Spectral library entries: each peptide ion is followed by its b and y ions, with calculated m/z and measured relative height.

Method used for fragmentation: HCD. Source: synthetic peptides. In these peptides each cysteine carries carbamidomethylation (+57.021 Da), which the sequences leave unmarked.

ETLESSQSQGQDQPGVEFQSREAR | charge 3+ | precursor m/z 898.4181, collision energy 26
> 175.12: I = 7 <y1>
> 231.10: I = 17 <b2>
> 246.16: I = 7 <y2>
> 309.67: I = 3 <y5++>
> 344.18: I = 16 <b3>
> 373.70: I = 2 <y6++>
> 447.23: I = 11 <y7++>
> 473.22: I = 15 <b4>
> 511.75: I = 27 <y8++>
> 560.26: I = 5 <b5>
> 561.29: I = 3 <y9++>
> 589.80: I = 7 <y10++>
> 638.33: I = 88 <y11++>
> 647.29: I = 3 <b6>
> 702.35: I = 52 <y12++>
> 759.87: I = 19 <y13++>
> 775.35: I = 4 <b7>
> 823.90: I = 11 <y14++>
> 852.41: I = 82 <y15++>
> 862.38: I = 3 <b8>
> 893.46: I = 8 <y7>
> 916.44: I = 33 <y16++>
> 959.95: I = 100 <y17++>
> 1023.98: I = 36 <y18++>
> 1067.50: I = 56 <y19++>
> 1111.02: I = 90 <y20++>
> 1175.54: I = 41 <y21++>
> 1232.08: I = 15 <y22++>

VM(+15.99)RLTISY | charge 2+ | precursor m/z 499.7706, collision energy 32
> 182.08: I = 100 <y1>
> 247.11: I = 2 <b2>
> 269.11: I = 100 <y2>
> 309.18: I = 13 <b5++>
> 365.72: I = 2 <b6++>
> 382.20: I = 1 <y3>
> 403.21: I = 8 <b3>
> 409.23: I = 8 <b7++>
> 516.30: I = 9 <b4>
> 617.34: I = 61 <b5>
> 730.43: I = 67 <b6>
> 752.43: I = 10 <y6>
> 817.46: I = 32 <b7>
> 899.47: I = 8 <y7>

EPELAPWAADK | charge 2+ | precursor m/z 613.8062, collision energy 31
> 147.11: I = 100 <y1>
> 227.10: I = 7 <b2>
> 333.18: I = 6 <y3>
> 404.21: I = 33 <y4>
> 540.27: I = 12 <b5>
> 549.28: I = 42 <y10++>
> 687.35: I = 16 <y6>
> 823.40: I = 57 <b7>
> 1080.50: I = 28 <b10>

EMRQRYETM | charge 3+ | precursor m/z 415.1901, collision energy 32
> 150.06: I = 100 <y1>
> 251.11: I = 4 <y2>
> 261.09: I = 2 <b2>
> 351.18: I = 16 <b5++>
> 432.71: I = 15 <b6++>
> 497.23: I = 55 <b7++>
> 545.25: I = 3 <b4>
> 547.76: I = 10 <b8++>

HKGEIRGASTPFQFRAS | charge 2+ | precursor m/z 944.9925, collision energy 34
> 266.16: I = 61 <b2>
> 333.19: I = 15 <y3>
> 452.23: I = 29 <b4>
> 480.26: I = 10 <y4>
> 519.28: I = 7 <b10++>
> 565.31: I = 12 <b5>
> 608.32: I = 9 <y5>
> 641.34: I = 14 <b12++>
> 662.84: I = 12 <y12++>
> 705.37: I = 38 <b13++>
> 719.38: I = 99 <y13++>
> 721.41: I = 28 <b6>
> 755.38: I = 8 <y6>
> 778.90: I = 14 <b14++>
> 812.42: I = 27 <y15++>
> 852.44: I = 39 <y7>
> 856.95: I = 100 <b15++>
> 876.46: I = 16 <y16++>
> 892.47: I = 36 <b16++>
> 953.48: I = 12 <y8>
> 1037.55: I = 12 <b10>
> 1040.52: I = 16 <y9>
> 1111.55: I = 9 <y10>
> 1168.57: I = 55 <y11>
> 1281.67: I = 11 <b12>
> 1409.73: I = 12 <b13>
> 1437.76: I = 6 <y13>

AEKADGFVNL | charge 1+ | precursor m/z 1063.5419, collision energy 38
> 201.09: I = 47 <b2>
> 246.14: I = 28 <y2>
> 329.18: I = 59 <b3>
> 400.22: I = 100 <b4>
> 515.25: I = 73 <b5>
> 719.34: I = 37 <b7>